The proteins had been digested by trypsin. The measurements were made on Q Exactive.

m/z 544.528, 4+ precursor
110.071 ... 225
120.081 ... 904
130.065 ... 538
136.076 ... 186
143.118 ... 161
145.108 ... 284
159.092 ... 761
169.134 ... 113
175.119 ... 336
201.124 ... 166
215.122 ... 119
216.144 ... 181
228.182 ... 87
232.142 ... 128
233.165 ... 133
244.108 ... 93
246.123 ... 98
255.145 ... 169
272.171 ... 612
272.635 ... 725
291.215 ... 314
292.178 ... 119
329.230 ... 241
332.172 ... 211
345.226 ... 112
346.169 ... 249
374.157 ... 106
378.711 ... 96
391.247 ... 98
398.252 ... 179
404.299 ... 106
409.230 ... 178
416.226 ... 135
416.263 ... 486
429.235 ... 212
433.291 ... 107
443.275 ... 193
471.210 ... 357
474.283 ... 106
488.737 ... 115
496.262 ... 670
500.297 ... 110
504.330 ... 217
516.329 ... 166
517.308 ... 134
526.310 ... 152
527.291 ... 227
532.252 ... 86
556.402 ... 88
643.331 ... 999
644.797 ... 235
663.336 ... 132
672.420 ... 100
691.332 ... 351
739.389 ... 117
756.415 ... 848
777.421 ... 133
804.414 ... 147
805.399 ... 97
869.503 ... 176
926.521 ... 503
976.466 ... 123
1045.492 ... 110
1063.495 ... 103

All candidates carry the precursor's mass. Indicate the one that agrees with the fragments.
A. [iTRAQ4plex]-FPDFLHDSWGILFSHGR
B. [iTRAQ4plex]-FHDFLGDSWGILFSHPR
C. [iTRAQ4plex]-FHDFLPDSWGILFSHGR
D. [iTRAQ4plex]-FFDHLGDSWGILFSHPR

B, peptide [iTRAQ4plex]-FHDFLGDSWGILFSHPR.

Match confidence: firm
Peak labels: 110.07 = imm(H) | 120.08 = imm(F) | 145.11 = tag ion | 159.09 = imm(W) | 175.12 = y1 | 215.12 = b2++ | 244.11 = WG internal | 255.15 = y2-NH3 | 272.17 = y2 | 272.64 = b3++ | 292.18 = b1 | 346.17 = b4++ | 378.71 = y6++ | 409.23 = y3 | 429.24 = b2 | 488.74 = b7++ | 496.26 = y4 | 532.25 = b8++ | 643.33 = y5 | 644.80 = b10-H2O++ | 663.34 = a4 | 691.33 = b4 | 739.39 = y6-NH3 | 756.42 = y6 | 804.41 = b5 | 869.50 = y7 | 926.52 = y8 | 976.47 = b7 | 1045.49 = b8-H2O | 1063.50 = b8